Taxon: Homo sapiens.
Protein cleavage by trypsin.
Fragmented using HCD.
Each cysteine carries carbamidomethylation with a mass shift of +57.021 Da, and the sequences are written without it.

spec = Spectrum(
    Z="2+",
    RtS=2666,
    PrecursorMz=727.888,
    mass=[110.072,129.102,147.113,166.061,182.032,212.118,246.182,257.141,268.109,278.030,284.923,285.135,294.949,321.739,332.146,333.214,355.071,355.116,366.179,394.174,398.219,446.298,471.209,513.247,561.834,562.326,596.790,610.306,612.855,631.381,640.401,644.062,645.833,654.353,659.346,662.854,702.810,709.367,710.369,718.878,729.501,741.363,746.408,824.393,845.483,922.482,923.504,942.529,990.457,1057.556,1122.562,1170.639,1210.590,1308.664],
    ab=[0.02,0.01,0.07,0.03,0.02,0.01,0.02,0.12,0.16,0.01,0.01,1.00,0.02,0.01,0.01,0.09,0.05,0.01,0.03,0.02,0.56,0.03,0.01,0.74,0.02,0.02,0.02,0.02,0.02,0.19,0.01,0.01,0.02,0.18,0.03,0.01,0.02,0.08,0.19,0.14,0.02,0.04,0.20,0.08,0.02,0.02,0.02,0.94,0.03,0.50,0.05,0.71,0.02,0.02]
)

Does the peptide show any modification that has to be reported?
Yes, it carries deamidation on N7.

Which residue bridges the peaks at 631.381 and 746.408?
Gap of 115.027 observed, consistent with residue mass 115.027 for asparagine (N) with deamidation.

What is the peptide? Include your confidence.
FHLDPVN[Deamidated]GQISVK
Reliability: almost certain, 99%

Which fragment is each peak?
b2 285.135
y9 942.529
b4 513.247
y11 1170.639
b3 398.219
y10 1057.556
y7 746.408
y6 631.381
y12²⁺ 654.353
p-H2O²⁺ 718.878
a2 257.141
y3 333.214
b7 824.393
b6 709.367
y1 147.113
b10 1122.562
int HLD 366.179
y4 446.298
b12 1308.664
b5 610.306
b11-NH3²⁺ 596.790
y8 845.483
imm. H 110.072
b12-H2O²⁺ 645.833
y2 246.182
y1-H2O 129.102